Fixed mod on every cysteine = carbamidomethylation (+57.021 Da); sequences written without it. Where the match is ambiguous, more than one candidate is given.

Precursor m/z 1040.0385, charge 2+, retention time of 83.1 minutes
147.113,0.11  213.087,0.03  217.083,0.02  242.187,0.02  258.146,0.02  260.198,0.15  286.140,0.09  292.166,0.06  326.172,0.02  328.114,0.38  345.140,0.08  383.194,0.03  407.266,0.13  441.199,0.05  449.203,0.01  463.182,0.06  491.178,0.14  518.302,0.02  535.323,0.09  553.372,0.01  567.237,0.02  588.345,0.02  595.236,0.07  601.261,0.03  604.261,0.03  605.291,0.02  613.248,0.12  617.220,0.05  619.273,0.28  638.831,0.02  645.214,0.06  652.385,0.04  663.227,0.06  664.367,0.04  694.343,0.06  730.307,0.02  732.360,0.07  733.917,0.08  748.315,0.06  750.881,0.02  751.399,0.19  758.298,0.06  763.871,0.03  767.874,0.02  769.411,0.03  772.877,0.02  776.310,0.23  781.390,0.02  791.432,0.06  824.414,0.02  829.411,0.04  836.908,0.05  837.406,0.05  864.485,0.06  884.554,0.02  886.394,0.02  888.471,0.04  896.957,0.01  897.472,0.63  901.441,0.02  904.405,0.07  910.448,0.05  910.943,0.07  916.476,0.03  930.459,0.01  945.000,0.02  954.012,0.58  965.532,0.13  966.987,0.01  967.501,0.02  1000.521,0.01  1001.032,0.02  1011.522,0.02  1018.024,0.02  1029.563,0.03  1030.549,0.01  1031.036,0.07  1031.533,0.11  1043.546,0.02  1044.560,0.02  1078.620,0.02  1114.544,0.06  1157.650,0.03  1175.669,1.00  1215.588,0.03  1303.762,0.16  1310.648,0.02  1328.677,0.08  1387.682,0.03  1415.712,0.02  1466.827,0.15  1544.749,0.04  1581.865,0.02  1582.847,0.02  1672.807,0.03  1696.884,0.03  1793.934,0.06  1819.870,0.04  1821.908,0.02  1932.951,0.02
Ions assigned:
* 147.113 = y1
* 213.087 = internal-PD
* 217.083 = internal-SE
* 242.187 = y2-H2O
* 258.146 = a3
* 260.198 = y2
* 286.140 = b3
* 292.166 = internal-YK
* 326.172 = internal-DLP
* 328.114 = internal-PDD
* 345.140 = internal-SEQ
* 383.194 = b4
* 407.266 = y3
* 441.199 = internal-DLPD
* 491.178 = internal-PDDY
* 518.302 = y4-NH3
* 535.323 = y4
* 595.236 = b6-H2O
* 613.248 = b6
* 619.273 = internal-PDDYK
* 652.385 = y11++
* 664.367 = y5
* 733.917 = y12++
* 748.315 = a7
* 751.399 = y6
* 758.298 = b7-H2O
* 763.871 = b14-H2O++
* 772.877 = b14++
* 776.310 = b7
* 791.432 = y13++
* 836.908 = b15++
* 837.406 = b15++ iso1
* 864.485 = y7
* 886.394 = b8-H2O
* 888.471 = y15-H2O++
* 897.472 = y15++
* 901.441 = b16-H2O++
* 904.405 = b8
* 910.448 = b16++
* 910.943 = b16++ iso1
* 945.000 = y16-H2O++
* 954.012 = y16++
* 965.532 = y8
* 966.987 = b17++
* 1011.522 = y17++
* 1031.036 = parent-H2O++
* 1031.533 = parent-NH3++
* 1078.620 = y9
* 1114.544 = b10
* 1157.650 = y10-H2O
* 1175.669 = y10
* 1215.588 = b11
* 1303.762 = y11
* 1328.677 = b12
* 1415.712 = b13
* 1466.827 = y12
* 1544.749 = b14
* 1581.865 = y13
* 1672.807 = b15
* 1696.884 = y14
* 1793.934 = y15
* 1819.870 = b16
* 1932.951 = b17
Best match: GDLPDDYKPITISEQFIK
Probability correct: 0.99
Could also be: none
Molecular formula: C95H147N21O31; Monoisotopic mass: 2078.0572 Da; Intensity explained: 87%; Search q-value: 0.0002; Organism: Pristionchus pacificus; Neutral mass: 2078.062 Da; Stretches of unproven order: none

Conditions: The study covers Caenorhabditis briggsae and Pristionchus pacificus. Recorded for this sample: material: whole animals (gravid adults); genotype: wild type; treatment: IgG control (rabbit IgG); time: adult; extract: immunoprecipitation. The sample was digested using trypsin. Spectra were recorded on Q Exactive Plus using HCD fragmentation.